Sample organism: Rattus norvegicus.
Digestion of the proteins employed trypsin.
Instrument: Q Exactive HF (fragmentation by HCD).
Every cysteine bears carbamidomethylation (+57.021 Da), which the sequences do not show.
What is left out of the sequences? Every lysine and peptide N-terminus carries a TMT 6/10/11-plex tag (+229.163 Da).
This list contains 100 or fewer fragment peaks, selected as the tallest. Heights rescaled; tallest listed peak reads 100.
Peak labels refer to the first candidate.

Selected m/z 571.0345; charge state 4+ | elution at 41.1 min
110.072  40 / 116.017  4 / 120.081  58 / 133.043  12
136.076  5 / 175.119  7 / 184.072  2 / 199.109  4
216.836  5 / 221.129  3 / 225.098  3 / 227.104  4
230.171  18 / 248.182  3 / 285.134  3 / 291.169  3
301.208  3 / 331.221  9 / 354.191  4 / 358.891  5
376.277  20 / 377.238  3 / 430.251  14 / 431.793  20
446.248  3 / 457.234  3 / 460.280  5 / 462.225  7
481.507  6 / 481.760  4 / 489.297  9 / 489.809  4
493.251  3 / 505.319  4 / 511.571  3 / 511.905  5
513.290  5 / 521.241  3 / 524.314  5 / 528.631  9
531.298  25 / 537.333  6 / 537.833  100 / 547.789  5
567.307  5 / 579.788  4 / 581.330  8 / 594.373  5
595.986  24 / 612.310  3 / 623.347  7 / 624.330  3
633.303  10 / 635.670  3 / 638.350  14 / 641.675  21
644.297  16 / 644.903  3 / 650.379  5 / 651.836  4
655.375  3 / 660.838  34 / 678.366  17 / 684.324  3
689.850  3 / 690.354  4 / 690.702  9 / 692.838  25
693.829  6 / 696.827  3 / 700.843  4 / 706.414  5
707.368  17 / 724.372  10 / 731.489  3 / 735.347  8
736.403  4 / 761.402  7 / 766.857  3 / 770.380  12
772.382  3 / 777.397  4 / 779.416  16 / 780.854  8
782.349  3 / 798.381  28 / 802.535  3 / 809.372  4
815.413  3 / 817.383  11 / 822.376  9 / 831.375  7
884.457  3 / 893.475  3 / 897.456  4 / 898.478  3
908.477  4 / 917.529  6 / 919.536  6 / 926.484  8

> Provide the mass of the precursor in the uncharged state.
2280.109 Da, calculated as (m/z − 1.00728) × 4.

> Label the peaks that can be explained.
- 175.12: y1 +R
- 331.22: y2 +R
- 446.25: y3 +D
- 579.79: y9++
- 692.84: y11++ +PE
- 462.23: y11+++
- 822.38: y13++ +CV
- 377.24: b1 +F
- 524.31: b2 +F
- 581.33: b3 +G
- 638.35: b4 +G
- 798.38: b5 +C
- 897.46: b6 +V
- 782.35: y6-NH3
- 547.79: y9-CH4SO++
- 660.84: y11-CH4SO++
- 684.32: y11-NH3++
- 110.07: imm(H)
- 120.08: imm(F)
- 133.04: imm(C(cam))
- 230.17: tag ion

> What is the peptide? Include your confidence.
FFGGCVPEM[Oxidation]VLTHDDRR - 0.99

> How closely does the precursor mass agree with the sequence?
The theoretical m/z is 571.0318, which gives an error of +4.7 ppm.

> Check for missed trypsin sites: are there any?
Cleavage did not occur after R16; the total is 1.

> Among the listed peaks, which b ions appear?
b1, b2, b3, b4, b5 and b6.